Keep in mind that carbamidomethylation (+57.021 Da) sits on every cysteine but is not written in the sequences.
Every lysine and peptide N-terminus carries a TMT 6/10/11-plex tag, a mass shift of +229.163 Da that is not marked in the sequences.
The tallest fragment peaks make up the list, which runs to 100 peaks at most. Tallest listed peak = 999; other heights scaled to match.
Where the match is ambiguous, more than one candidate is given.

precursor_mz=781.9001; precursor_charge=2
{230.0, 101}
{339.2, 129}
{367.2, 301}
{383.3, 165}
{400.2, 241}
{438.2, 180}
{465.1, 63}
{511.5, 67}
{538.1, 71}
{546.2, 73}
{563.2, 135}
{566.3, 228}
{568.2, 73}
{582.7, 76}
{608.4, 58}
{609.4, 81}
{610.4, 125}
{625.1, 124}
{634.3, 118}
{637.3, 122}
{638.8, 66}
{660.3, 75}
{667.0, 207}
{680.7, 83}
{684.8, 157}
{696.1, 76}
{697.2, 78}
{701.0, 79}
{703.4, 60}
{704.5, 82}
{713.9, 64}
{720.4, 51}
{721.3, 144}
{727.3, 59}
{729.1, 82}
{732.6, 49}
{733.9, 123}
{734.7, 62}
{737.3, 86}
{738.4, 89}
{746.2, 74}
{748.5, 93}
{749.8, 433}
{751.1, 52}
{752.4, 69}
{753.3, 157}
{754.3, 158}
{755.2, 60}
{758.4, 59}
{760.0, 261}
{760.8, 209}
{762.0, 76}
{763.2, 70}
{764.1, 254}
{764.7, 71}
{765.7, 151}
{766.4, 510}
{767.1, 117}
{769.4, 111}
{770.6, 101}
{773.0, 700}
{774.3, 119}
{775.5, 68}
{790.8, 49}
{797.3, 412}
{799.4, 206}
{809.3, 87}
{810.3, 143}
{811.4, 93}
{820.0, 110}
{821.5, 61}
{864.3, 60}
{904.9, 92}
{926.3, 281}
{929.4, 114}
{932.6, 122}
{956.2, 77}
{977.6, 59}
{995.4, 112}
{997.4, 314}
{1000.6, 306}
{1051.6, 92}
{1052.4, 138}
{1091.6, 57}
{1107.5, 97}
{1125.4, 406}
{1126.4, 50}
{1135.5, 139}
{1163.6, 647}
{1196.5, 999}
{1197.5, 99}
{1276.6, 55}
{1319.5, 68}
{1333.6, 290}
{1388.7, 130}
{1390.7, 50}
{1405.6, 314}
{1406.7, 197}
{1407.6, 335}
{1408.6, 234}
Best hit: HAQAQ[+0.9840]YAYPGAR
Assignment confidence: 99%
Modified residues: deamidation on Q5
Monoisotopic mass: 1561.7840 Da
Error: +1.0 ppm
Matched intensity: 44%
Bonds covered: 9 of 11
Residues whose order the peaks leave open: P9-A11
Ion assignments:
339.2,a1
367.2,b1
400.2,y4
438.2,b2
546.2,y5-NH3
563.2,y5 or y10++
566.3,b3
634.3,y6
637.3,b4
738.4,a5
766.4,b5
773.0,p-H2O++
797.3,y7
926.3,y8
929.4,b6
997.4,y9
1000.6,b7
1107.5,y10-H2O
1125.4,y10
1126.4,y10 iso1
1135.5,a8
1163.6,b8
1196.5,y11
1197.5,y11 iso1
1388.7,b11

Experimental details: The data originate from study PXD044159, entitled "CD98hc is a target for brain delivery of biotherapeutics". The sample under study is from Homo sapiens. Protein digestion was performed with trypsin. MS2 spectra: CID, acquired on Orbitrap Fusion. Fragment tolerance: 0.5 m/z.